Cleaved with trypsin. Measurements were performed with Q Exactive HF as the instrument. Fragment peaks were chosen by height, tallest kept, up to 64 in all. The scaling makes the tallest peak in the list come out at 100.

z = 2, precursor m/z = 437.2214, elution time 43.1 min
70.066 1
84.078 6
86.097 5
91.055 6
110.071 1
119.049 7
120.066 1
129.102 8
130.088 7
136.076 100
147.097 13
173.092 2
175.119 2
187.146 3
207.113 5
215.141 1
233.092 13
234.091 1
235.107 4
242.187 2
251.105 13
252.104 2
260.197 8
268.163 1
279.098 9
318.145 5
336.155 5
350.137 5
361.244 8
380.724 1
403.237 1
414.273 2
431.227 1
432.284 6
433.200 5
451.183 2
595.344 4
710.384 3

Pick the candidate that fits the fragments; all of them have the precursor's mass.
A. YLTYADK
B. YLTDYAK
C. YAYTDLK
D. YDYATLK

Candidate D. Matching the b and y ions to the spectrum gives 1 for A, 1 for B, 3 for C and 6 for D.

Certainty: 99%
Explained peaks: 260.20 y2; 361.24 y3; 432.28 y4; 595.34 y5; 710.38 y6; 279.10 b2; 129.10 y1-H2O; 130.09 y1-NH3; 242.19 y2-H2O; 414.27 y4-H2O; 251.11 a2; 173.09 int. AT; 187.15 int. TL-CO; 207.11 int. YA-CO; 215.14 int. TL; 235.11 int. YA; 318.15 int. YAT-H2O; 336.16 int. YAT; 350.14 int. DYA; 451.18 int. DYAT; 86.10 immonium L/I; 136.08 immonium Y